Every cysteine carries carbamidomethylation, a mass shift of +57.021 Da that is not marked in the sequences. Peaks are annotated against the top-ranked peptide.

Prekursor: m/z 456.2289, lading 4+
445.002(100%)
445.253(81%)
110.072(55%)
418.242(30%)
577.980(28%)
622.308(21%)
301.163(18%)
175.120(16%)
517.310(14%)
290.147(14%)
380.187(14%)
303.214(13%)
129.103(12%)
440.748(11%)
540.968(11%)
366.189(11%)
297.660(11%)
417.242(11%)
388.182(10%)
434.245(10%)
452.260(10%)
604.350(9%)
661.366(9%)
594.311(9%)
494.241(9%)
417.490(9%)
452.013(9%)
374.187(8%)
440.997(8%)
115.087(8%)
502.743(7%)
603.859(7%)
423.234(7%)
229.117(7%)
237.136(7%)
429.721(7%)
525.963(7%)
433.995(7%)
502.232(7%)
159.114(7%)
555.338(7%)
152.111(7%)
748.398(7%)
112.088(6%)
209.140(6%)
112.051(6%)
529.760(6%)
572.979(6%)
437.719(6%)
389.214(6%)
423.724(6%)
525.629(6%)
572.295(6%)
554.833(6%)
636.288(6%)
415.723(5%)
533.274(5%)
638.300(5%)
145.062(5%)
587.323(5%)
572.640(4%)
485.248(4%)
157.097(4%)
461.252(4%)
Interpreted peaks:
303.214,y2 +RK
152.111,y2^2
418.242,y3 +D
517.310,y4 +V
661.366,y6 +GS
748.398,y7 +S
145.062,b2 +GS
301.163,b3 +R
485.248,b5 +PS
622.308,b6 +H
388.182,b7^2 +H[Oxidation]
437.719,b8^2 +V
129.103,y1-18
587.323,y5-17
366.189,y7-17^2
594.311,a6
110.072,immonium H
112.088,immonium R-17
Suggested sequence: GSRPSHH[Oxidation]VEASGSVDRK
Conf.: tentative
Alternatives: GSRPSH[Oxidation]HVEASGSVDRK (speculative)

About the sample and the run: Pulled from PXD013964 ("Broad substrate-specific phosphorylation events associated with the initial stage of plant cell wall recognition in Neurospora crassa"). Organism of origin: Neurospora crassa. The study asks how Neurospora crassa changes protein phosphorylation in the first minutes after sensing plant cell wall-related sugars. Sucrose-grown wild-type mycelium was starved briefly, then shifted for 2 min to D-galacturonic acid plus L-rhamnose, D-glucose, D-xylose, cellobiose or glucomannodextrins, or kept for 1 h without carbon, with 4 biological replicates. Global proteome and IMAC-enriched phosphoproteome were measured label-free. Sample conditions: strain: FGSC 2489; genotype: wild type; medium: Vogel's salts, pre-grown on 2% sucrose; treatment: cellobiose; dose: 0.5%; time: 2 minute. Cleavage enzyme: trypsin. The instrument was Q Exactive.